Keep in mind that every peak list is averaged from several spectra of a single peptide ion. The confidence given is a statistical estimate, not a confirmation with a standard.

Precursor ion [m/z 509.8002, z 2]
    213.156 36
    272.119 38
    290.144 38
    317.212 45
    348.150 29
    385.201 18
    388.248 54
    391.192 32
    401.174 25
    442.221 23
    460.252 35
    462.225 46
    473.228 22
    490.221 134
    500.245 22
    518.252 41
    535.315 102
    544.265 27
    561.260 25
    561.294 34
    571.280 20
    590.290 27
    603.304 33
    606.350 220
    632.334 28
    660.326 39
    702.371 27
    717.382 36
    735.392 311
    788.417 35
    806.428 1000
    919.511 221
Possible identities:
* VLAEAFAVAK - 99%
PTMs: none
Molecular formula: C48H79N11O13
Theoretical neutral mass: 1017.5859 Da
Intensity explained: 78%
Fragment ions: 317.212 y3 +VAK | 388.248 y4 +A | 535.315 y5 +F | 606.350 y6 +A | 735.392 y7 +E | 806.428 y8 +A | 919.511 y9 +L | 213.156 b2 +VL | 702.371 b7 | 717.382 y7-H2O | 788.417 y8-H2O | 272.119 AEA internal | 290.144 AFA internal | 348.150 EAF internal | 385.201 LAEA internal

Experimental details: The sample material stems from Zea mays. Precursor fragmentation: CID.